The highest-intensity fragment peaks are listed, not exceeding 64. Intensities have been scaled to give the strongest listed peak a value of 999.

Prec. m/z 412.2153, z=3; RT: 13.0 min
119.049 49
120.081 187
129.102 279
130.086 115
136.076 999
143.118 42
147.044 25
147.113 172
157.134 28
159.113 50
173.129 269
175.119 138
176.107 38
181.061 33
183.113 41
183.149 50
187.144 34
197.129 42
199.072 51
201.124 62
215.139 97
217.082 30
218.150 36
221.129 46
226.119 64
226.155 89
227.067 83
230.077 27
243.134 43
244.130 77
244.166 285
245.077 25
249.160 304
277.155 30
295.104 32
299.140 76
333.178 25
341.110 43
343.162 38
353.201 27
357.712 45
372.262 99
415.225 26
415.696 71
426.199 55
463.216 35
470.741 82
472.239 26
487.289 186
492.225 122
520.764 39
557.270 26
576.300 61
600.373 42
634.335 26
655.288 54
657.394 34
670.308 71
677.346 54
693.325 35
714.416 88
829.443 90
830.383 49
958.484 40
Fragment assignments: y1-H2O+ 129.102, y1-NH3+ 130.086, Y immonium 136.076, y1+ 147.113, int IE-CO 215.139, int ED-CO 217.082, y2-H2O+ 226.155, int ED-H2O 227.067, int DGG 230.077, int IE 243.134, int DK 244.130, y2+ 244.166, int ED 245.077, a2+ 249.160, b2+ 277.155, int DGGI 343.162, y7++ 357.712, y3+ 372.262, y8++ 415.225, y9-H2O++ 470.741, y4+ 487.289, y5+ 600.373, y6+ 657.394, y7+ 714.416, y8+ 829.443, y9+ 958.484
Match: YIEDGGIDKPK - 99%
Elemental formula: C55H87N13O19
Theoretical neutral mass: 1233.6241 Da
Precursor error: -0.0 ppm
Explained intensity: 61%
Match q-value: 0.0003
Precursor neutral mass: 1233.624 Da

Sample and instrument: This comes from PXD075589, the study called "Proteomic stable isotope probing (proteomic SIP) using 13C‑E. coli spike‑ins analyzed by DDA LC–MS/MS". Proteins were cut into peptides with trypsin. The spectra come from Orbitrap Fusion, and fragmentation was by HCD.